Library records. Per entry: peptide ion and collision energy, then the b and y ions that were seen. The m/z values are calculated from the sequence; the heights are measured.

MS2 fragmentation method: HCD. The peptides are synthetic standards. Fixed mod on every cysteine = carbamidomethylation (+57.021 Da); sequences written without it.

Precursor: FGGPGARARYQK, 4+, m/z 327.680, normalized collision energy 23
147.113 4 y1
205.097 2 b2
349.533 68 y9+++
368.540 44 y10+++
387.548 100 y11+++
446.759 1 y7++
475.270 14 y8++
517.270 3 b10++
523.796 34 y9++
552.307 2 y10++

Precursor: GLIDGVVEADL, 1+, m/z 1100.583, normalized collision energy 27
132.102 3 y1
171.113 3 b2
247.129 3 y2
284.197 7 b3
318.166 10 y3
399.224 22 b4
447.209 8 y4
456.245 19 b5
546.277 24 y5
555.314 100 b6
645.345 3 y6
654.382 50 b7
702.367 4 y7
783.425 32 b8
817.394 4 y8
854.462 30 b9
930.478 3 y9
969.489 25 b10

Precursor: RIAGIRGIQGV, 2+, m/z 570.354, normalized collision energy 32
118.086 13 y1
175.108 28 y2
303.166 24 y3
334.222 30 b6++
341.230 10 b3
362.732 15 b7++
419.275 10 b8++
483.304 25 b9++
511.335 20 b5
511.815 24 b10++
799.478 16 y8
870.516 99 y9
983.600 100 y10

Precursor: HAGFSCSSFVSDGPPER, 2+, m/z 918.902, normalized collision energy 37
175.119 12 y1
209.103 49 b2
266.125 9 b3
401.214 2 y3
413.193 6 b4
498.267 7 y4
500.225 2 b5
555.289 100 y5
670.315 2 y6
757.348 6 y7
856.416 3 y8
1003.484 4 y9
1080.457 1 b10
1090.516 5 y10
1177.548 6 y11
1282.516 1 b12
1337.579 6 y12
1424.611 8 y13
1571.679 4 y14
1628.701 16 y15
1699.738 8 y16

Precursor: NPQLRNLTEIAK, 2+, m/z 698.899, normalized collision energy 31
147.113 60 y1
212.103 4 b2
218.150 87 y2
331.234 32 y3
340.162 9 b3
362.198 1 b6++
418.741 7 b7++
453.246 3 b4
469.264 12 b8++
472.780 1 y8++
529.322 1 y9++
533.786 70 b9++
561.324 9 y5
590.328 15 b10++
593.351 7 y10++
609.347 7 b5
625.846 8 b11++
641.878 34 y11++
674.408 2 y6
723.390 5 b6
788.451 4 y7
836.474 11 b7
937.521 13 b8
944.552 6 y8
1057.636 7 y9
1066.564 100 b9
1179.648 43 b10
1185.695 3 y10
1250.685 35 b11

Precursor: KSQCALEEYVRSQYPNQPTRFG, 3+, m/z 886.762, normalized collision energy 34
216.134 18 b2
223.108 5 y2
344.193 11 b3
379.209 7 y3
458.735 6 y8++
480.257 5 y4
577.309 33 y5
688.345 11 b6
705.368 9 y6
725.863 14 y12++
775.397 10 y13++
790.380 7 b13++
819.411 7 y7
856.929 39 y14++
871.912 7 b14++
916.464 61 y8
921.450 55 y15++
977.460 12 b16++
985.971 57 y16++
1042.513 52 y17++
1078.032 80 y18++
1079.527 14 y9
1158.047 84 y19++
1207.585 5 y10
1222.077 31 y20++
1265.593 100 y21++
1294.617 13 y11

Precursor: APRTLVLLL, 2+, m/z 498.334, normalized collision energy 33
132.102 14 y1
245.186 17 y2
319.703 2 b6++
325.198 1 b3
376.245 2 b7++
539.330 7 b5
638.398 47 b6
751.482 100 b7
864.567 19 b8

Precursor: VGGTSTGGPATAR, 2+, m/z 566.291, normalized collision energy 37
157.097 26 b2
175.119 20 y1
214.119 23 b3
246.156 9 y2
286.661 2 y6++
315.166 7 b4
347.204 8 y3
365.696 2 y8++
409.212 2 y9++
418.241 5 y4
515.294 30 y5
572.315 33 y6
629.337 100 y7
730.384 65 y8
817.416 76 y9
918.464 9 y10
957.464 2 b12
975.485 15 y11
1032.507 36 y12

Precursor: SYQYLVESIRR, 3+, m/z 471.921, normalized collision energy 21
251.103 12 b2
266.172 1 y4++
379.161 5 b3
380.227 5 y6++
436.769 8 y7++
518.301 39 y8++
582.330 100 y9++
663.862 4 y10++

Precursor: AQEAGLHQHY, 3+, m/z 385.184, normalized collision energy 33
182.081 71 y1
200.103 39 b2
292.632 63 y4++
319.140 100 y2
329.146 3 b3
349.174 14 y5++
377.685 48 y6++
413.204 41 y7++
447.199 23 y3
477.725 3 y8++
584.258 68 y4
697.342 8 y5
754.363 33 y6
825.400 17 y7

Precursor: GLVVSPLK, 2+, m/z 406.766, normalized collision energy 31
147.113 22 y1
171.113 45 b2
260.197 8 y2
270.181 18 b3
321.713 5 y6++
357.250 74 y3
369.250 3 b4
444.282 80 y4
543.350 83 y5
642.419 100 y6